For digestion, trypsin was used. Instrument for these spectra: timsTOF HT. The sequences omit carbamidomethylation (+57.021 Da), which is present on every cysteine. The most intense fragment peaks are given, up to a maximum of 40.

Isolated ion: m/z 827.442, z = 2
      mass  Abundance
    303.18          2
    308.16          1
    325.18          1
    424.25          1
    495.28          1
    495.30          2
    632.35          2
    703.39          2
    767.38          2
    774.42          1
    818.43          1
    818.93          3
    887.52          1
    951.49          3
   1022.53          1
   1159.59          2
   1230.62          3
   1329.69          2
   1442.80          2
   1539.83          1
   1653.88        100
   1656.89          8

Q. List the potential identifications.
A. NPLVAHAAIYSVDQR
Conf.: almost certain

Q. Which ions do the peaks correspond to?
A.
prec	1653.88
prec-NH3++	818.93
y8	951.49
y11	1230.62
b7	703.39
y10	1159.59
b6	632.35
y12	1329.69
y6	767.38
b5	495.30
y13	1442.80
y2	303.18
b4	424.25
y9	1022.53
b8	774.42
prec-H2O++	818.43
y14	1539.83
b9	887.52
b3	325.18
b3-NH3	308.16